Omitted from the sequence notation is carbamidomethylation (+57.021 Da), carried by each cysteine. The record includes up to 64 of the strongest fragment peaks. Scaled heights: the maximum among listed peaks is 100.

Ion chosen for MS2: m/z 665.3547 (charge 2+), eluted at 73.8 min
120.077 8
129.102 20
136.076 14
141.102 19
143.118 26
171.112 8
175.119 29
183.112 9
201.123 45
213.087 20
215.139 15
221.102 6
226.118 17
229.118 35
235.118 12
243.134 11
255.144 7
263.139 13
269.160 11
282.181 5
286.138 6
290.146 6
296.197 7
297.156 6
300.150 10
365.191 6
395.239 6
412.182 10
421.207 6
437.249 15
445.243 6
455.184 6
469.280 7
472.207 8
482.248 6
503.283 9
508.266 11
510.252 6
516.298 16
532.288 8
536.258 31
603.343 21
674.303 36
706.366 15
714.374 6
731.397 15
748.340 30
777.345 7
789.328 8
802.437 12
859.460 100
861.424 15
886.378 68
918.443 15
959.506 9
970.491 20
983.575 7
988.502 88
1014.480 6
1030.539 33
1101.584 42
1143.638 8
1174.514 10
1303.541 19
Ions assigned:
y1 175.119
y2 290.146
y5 603.343
y6 731.397
y7 802.437
y8 859.460
y9 988.502
y10 1101.584
b2 229.118
y6-NH3 714.374
y9-H2O 970.491
b5-H2O 510.252
a2 201.123
Rank 1: EVIEGAQSLLDR (0.99)
Mods: none; Chemical formula: C56H96N16O21; Monoisotopic mass: 1328.6936 Da; Bonds covered: 8 of 11; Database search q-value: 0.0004; Protein match: Tektin (g.24846, A0A1B6GLH9); Precursor neutral mass: 1328.695 Da

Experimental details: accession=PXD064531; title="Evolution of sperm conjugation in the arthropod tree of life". Sample conditions: organism: Cuerna striata; material: spermatostyles (pooled from several males); extract: SDS-PAGE gel slice, in-gel tryptic digest; fraction: gel slice 4. The proteins underwent trypsin digestion. Note that the instrument was Orbitrap Fusion Lumos.